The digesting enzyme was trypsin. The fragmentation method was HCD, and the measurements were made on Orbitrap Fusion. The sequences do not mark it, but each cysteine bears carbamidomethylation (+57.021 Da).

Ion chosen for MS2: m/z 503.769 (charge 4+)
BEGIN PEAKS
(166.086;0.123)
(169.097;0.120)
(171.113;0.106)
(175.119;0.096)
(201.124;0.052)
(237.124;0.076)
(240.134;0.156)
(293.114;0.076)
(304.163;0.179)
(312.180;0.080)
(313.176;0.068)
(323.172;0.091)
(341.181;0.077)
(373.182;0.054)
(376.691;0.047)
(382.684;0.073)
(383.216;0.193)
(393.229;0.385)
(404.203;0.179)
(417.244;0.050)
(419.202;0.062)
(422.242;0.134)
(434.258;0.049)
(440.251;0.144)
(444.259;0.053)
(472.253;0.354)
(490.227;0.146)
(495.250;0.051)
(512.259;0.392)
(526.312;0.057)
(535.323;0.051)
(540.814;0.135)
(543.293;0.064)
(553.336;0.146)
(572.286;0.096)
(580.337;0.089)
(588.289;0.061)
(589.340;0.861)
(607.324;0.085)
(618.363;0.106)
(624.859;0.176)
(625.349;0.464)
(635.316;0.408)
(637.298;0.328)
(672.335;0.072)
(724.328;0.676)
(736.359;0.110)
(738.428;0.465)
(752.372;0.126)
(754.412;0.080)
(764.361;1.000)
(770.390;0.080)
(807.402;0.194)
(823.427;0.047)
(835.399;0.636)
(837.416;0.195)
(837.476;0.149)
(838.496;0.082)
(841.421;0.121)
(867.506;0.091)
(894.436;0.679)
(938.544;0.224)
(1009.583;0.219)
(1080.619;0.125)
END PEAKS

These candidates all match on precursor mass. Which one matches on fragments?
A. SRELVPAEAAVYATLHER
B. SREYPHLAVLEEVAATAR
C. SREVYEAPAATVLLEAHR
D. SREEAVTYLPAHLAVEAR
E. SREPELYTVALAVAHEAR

The answer is C. b and y ions matched to peaks: 3 for A, 2 for B, 21 for C, 3 for D and 4 for E.

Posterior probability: 99%
What each peak is: 175.119: y1, 312.180: y2, 383.216: y3, 512.259: y4, 625.349: y5, 313.176: y5(2+), 738.428: y6, 938.544: y8, 1009.583: y9, 1080.619: y10, 540.814: y10(2+), 589.340: y11(2+), 393.229: y11(3+), 624.859: y12(2+), 373.182: b3, 472.253: b4, 635.316: b5, 764.361: b6, 382.684: b6(2+), 835.399: b7, 588.289: b11(2+), 580.337: y11-18(2+), 444.259: a4, 607.324: a5, 807.402: a7, 169.097: internal-AP, 201.124: internal-TV, 240.134: internal-APA, 293.114: internal-YE, 341.181: internal-PAAT, 440.251: internal-PAATV, 553.336: internal-PAATVL